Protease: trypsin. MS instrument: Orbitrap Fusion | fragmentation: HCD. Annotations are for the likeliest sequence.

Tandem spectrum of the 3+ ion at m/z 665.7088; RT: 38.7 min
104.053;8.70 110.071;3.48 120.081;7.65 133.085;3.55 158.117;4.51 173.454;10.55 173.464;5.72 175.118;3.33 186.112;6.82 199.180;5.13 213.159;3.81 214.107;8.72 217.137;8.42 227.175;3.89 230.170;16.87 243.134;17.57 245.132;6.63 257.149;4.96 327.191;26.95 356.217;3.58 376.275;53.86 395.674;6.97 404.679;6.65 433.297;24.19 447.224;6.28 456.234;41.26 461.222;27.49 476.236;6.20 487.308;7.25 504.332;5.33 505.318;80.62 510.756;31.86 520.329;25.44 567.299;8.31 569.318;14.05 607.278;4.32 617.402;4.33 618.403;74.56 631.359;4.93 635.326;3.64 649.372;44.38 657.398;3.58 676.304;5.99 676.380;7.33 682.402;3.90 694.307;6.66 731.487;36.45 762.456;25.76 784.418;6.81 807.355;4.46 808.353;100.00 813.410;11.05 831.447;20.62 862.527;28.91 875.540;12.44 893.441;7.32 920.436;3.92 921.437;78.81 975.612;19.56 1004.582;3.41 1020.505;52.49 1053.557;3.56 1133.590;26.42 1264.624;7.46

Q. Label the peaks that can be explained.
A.
y(1)	376.275
y(2)	505.318
y(3)	618.403
y(4)	731.487
y(5)	862.527
y(6)	975.612
b(2)	476.236
b(3)	607.278
b(4)	694.307
b(5)	808.353
b(6)	921.437
b(7)	1020.505
b(8)	1133.590
b(9)	1264.624
y(2)-H2O	487.308
b(4)-H2O	676.304
a(6)	893.441
int. LI-CO	199.180
int. IV	213.159
int. LM-CO	217.137
int. LI	227.175
int. IQ[+0.9840]	243.134
int. LM	245.132
int. LIQ[+0.9840]	356.217
immonium M	104.053
tag ion	230.170

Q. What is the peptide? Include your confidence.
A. [+229.1629]-MDMSNIVLMLIQ[+0.9840]K[+229.1629], probability 99%

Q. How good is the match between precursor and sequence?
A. The m/z should be 665.7079 in theory, so the error is +1.3 ppm.